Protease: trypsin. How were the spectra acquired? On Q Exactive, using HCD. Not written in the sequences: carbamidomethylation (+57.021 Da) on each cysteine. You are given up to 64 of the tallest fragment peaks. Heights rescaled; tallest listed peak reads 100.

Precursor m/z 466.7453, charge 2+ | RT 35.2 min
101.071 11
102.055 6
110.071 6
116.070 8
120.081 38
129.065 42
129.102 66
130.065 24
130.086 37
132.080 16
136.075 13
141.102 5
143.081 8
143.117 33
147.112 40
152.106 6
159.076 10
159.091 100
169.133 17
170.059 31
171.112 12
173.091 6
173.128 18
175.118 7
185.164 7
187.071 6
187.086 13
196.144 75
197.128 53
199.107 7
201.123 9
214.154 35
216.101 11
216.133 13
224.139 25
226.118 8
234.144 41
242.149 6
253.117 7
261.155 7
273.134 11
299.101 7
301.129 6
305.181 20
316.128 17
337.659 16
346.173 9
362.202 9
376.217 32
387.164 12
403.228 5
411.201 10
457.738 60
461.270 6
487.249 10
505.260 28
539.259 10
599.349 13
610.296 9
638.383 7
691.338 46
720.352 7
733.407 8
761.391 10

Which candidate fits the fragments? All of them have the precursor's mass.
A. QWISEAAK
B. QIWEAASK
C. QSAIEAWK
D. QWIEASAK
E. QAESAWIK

Answer: B
Matched b and y ions: 2 for A, 8 for B, 2 for C, 4 for D and 1 for E.

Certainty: 99%
Interpreted peaks:
- a1, 101.071
- E immonium, 102.055
- y1-H2O, 129.102
- y1-NH3, 130.086
- int AA, 143.081
- y1, 147.112
- int AS, 159.076
- W immonium, 159.091
- a2, 214.154
- y2-H2O, 216.133
- b2-H2O, 224.139
- y2, 234.144
- b2, 242.149
- y3, 305.181
- int WE, 316.128
- y6-NH3^2, 337.659
- y6^2, 346.173
- y4, 376.217
- int WEA, 387.164
- b3-NH3, 411.201
- precursor-H2O^2, 457.738
- y5-H2O, 487.249
- y5, 505.260
- b4-H2O, 539.259
- b5-H2O, 610.296
- y6, 691.338